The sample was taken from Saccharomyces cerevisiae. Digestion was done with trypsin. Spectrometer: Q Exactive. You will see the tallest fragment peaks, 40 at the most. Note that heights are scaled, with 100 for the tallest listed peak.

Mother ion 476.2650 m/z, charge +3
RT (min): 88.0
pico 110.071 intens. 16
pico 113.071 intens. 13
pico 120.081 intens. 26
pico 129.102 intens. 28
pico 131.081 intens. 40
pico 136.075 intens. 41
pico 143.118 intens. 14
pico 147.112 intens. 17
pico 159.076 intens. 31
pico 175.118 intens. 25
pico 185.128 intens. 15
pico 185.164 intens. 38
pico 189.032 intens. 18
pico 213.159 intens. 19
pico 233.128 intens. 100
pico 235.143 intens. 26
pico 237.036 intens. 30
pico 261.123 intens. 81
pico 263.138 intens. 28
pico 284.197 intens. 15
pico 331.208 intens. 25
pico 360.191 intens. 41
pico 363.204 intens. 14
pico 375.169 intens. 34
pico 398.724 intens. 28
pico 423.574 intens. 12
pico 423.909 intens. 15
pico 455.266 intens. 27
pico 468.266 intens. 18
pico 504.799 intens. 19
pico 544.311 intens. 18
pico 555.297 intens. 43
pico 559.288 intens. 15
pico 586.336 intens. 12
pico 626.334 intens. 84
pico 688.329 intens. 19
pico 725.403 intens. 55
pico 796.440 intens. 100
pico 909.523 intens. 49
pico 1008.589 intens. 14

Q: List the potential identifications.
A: ASPYVIAVASHGVR (firm, 99%)

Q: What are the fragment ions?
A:
233.128 → int PY-CO
796.440 → y(8)+
626.334 → y(6)+
261.123 → int PY
725.403 → y(7)+
909.523 → y(9)+
555.297 → y(5)+
136.075 → Y immonium
360.191 → int PYV
131.081 → a(2)+
185.164 → int VI-CO
159.076 → b(2)+
398.724 → y(8)++
263.138 → int YV
455.266 → y(9)++
235.143 → int YV-CO
175.118 → y(1)+
331.208 → y(3)+
504.799 → y(10)++
213.159 → int VI
468.266 → y(4)+
544.311 → int PYVIA
110.071 → H immonium
284.197 → int VIA
423.909 → y(12)+++ isotope
185.128 → int IA
363.204 → y(7)++
1008.589 → y(10)+
586.336 → y(11)++
423.574 → y(12)+++